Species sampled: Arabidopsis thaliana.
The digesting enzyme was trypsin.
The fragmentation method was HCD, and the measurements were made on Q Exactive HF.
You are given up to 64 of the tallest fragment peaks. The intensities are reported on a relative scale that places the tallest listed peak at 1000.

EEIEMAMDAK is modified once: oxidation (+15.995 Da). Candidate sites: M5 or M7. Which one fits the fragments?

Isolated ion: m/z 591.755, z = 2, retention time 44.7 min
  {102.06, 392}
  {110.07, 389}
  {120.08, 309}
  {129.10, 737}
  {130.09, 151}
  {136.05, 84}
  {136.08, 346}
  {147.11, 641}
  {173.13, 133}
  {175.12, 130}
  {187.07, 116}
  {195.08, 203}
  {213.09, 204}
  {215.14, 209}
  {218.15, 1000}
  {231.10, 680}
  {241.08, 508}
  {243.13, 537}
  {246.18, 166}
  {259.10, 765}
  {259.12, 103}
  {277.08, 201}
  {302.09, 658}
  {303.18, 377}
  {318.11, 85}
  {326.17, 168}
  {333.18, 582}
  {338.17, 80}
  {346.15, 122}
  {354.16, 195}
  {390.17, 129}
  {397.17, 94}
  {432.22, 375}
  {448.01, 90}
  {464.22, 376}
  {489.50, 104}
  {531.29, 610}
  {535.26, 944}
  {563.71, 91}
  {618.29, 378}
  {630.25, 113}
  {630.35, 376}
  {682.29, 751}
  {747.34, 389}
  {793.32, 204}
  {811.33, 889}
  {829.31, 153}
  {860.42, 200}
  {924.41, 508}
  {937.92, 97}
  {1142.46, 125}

The modification lies on M5, hence EEIEM(ox)AMDAK. A fit to y4+ at 464.22 and y5+ at 535.26 is obtained with M5 and not with M7.

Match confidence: 99%
Peak assignments: a1+ (102.06); y1-H2O+ (129.10); y1-NH3+ (130.09); y1+ (147.11); internal DA (187.07); internal EI-CO (215.14); y2+ (218.15); a2+ (231.10); b2-H2O+ (241.08); internal EI (243.13); b2+ (259.10); internal EM(ox) (277.08); y3+ (333.18); b3-H2O+ (354.16); internal IEM(ox) (390.17); y7-H2O++ (397.17); y4+ (464.22); y5+ (535.26); y6-CH4SO+ (618.29); b5-H2O+ (630.25); y6+ (682.29); y7-CH4SO+ (747.34); y7-H2O+ (793.32); y7+ (811.33); y8-CH4SO+ (860.42); y8+ (924.41)